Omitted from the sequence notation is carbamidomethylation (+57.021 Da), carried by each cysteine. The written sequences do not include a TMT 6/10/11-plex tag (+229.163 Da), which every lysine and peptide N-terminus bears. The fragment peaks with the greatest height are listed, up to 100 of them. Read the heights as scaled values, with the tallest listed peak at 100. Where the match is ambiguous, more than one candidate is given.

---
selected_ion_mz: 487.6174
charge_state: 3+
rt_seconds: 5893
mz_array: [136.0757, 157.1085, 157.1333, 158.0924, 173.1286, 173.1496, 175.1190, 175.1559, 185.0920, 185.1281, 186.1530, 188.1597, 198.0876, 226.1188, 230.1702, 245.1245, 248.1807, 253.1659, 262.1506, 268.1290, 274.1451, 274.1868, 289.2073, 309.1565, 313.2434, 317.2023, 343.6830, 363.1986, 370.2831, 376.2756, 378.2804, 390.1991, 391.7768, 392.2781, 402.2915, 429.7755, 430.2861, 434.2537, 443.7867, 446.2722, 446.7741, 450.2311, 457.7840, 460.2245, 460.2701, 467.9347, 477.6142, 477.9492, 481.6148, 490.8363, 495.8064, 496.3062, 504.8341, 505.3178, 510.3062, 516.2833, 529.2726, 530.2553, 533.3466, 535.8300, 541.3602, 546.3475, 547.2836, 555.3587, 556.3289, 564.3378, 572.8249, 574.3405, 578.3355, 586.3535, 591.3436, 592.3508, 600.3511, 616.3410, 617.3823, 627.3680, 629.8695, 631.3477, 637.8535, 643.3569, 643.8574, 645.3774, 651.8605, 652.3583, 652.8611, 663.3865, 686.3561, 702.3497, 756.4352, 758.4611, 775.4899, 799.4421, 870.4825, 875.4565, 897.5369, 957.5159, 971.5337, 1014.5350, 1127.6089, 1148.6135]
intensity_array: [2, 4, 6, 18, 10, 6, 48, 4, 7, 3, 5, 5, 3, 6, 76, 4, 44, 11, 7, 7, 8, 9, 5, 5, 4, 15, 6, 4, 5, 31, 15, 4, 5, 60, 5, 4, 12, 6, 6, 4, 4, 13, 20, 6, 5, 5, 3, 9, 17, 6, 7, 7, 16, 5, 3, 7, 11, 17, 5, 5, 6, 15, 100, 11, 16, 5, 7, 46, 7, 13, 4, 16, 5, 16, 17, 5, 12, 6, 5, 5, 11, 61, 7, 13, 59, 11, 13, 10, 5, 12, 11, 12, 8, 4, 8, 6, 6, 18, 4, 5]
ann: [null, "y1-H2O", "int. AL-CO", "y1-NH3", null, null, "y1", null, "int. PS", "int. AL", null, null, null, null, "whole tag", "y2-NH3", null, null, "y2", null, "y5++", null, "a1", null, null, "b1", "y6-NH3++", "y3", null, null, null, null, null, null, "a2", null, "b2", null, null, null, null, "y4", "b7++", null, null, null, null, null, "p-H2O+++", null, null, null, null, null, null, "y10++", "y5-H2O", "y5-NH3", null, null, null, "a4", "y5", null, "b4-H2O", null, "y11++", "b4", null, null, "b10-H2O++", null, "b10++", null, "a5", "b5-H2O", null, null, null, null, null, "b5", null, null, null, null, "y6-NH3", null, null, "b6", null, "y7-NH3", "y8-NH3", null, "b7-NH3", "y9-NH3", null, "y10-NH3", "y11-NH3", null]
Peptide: SLGSALRPSTSR
Reliability: confident, 99%
Also possible: nothing close
Calculated monoisotopic mass: 1459.8310 Da
Precursor mass error: -0.4 ppm
Explained intensity: 53%
Bond coverage: 10 of 11
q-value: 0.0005
Source protein: Vimentin (VIM, P08670)
Location: 39-50
Peptide ends: one end was not made by the enzyme
Residues the ladder does not order: G3-S4

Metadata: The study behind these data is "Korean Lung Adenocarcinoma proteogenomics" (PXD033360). Sample source (organism): Homo sapiens. The sample: material: lung tissue; clinical group: never-smoker lung adenocarcinoma without EGFR or ALK alteration; extract: tryptic peptides, high-pH reversed-phase fraction, global proteome; fraction: 22. Proteolysis was carried out with trypsin. Fragment spectra were generated by HCD and measured on Q Exactive.